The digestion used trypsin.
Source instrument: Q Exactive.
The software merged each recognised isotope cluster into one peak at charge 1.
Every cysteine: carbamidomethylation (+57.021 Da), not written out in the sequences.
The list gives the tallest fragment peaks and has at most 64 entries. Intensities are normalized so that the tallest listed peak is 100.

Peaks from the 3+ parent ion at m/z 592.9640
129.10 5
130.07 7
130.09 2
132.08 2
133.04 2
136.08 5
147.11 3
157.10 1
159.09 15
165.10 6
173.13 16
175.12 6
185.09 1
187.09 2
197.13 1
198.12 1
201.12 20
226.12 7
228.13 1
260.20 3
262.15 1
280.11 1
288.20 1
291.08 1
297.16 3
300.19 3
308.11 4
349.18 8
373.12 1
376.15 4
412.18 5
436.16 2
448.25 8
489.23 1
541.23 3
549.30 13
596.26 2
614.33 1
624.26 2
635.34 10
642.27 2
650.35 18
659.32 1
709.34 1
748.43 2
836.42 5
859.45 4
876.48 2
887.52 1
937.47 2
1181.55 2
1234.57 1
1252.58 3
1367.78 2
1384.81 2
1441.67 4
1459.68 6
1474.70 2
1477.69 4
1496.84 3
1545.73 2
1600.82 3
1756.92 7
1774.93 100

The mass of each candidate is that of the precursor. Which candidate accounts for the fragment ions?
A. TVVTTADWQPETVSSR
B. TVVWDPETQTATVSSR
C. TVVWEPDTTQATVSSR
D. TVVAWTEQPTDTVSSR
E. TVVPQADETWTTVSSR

E; TVVPQADETWTTVSSR.

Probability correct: 0.99
Fragment ions: 175.12 = y1 | 262.15 = y2 | 349.18 = y3 | 448.25 = y4 | 549.30 = y5 | 650.35 = y6 | 836.42 = y7 | 937.47 = y8 | 1181.55 = y10 | 1252.58 = y11 | 1477.69 = y13 | 201.12 = b2 | 300.19 = b3 | 1234.57 = y11-H2O | 1459.68 = y13-H2O | 173.13 = a2 | 297.16 = PQA internal | 412.18 = PQAD internal | 541.23 = PQADE internal | 642.27 = PQADET internal | 159.09 = immonium W